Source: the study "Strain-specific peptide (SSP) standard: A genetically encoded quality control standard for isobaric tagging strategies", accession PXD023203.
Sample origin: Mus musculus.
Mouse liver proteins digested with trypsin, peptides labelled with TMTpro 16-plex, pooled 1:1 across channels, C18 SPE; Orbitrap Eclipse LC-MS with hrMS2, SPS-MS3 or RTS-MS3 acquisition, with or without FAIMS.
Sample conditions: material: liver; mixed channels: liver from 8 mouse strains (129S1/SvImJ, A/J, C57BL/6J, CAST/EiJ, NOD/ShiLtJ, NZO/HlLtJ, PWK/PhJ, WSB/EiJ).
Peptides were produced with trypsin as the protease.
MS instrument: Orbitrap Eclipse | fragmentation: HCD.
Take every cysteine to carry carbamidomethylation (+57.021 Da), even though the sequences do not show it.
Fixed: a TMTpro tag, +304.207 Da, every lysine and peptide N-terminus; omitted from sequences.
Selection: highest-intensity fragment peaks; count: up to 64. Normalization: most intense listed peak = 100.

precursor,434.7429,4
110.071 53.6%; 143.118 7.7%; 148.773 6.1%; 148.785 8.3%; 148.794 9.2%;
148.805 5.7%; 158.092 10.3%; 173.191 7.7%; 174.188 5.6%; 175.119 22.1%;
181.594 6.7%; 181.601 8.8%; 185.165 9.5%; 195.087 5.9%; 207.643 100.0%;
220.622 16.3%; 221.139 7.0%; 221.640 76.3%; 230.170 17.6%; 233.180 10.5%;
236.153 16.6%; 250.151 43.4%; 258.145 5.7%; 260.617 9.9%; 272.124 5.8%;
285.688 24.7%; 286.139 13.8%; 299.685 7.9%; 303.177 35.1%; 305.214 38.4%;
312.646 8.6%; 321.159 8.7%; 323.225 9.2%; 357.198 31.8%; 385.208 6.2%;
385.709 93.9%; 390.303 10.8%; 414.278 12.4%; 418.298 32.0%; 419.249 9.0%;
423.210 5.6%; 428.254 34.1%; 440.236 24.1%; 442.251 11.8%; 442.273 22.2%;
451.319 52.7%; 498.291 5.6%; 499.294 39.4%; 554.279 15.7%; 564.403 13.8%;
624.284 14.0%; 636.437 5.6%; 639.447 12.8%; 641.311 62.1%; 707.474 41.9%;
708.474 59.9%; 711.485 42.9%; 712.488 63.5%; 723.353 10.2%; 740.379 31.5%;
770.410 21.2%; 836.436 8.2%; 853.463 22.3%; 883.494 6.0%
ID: HGVDGILVSNHGAR (confidence 99%)
Mods: only the fixed ones; Elemental formula: C68[13C]7H123N23[15N]2O22; Monoisotopic mass: 1734.9450 Da; Precursor error: -1.4 ppm; Organism: Mus musculus; Measured neutral mass: 1734.942 Da; Order not fixed by the main ion series: G12-A13
Identified fragments: 385.709 [b5(2+)], 221.640 [b1(2+)], 641.311 [y6], 110.071 [Imm-H], 250.151 [b2(2+)], 499.294 [b2], 305.214 [tag ion], 303.177 [y3], 357.198 [b4(2+)], 740.379 [y7], 440.236 [y4], 853.463 [y8], 442.273 [b1], 175.119 [y1], 770.410 [b5], 220.622 [y4(2+)], 554.279 [y5], 624.284 [y6-NH3], 286.139 [int DGI], 414.278 [a1], 442.251 [b6(2+)], 158.092 [y1-NH3], 723.353 [y7-NH3], 321.159 [y6(2+)], 312.646 [y6-NH3(2+)], 836.436 [y8-NH3], 299.685 [b3(2+)], 385.208 [int VDGI], 883.494 [b6], 195.087 [int HG], 272.124 [int GVD], 423.210 [y4-NH3]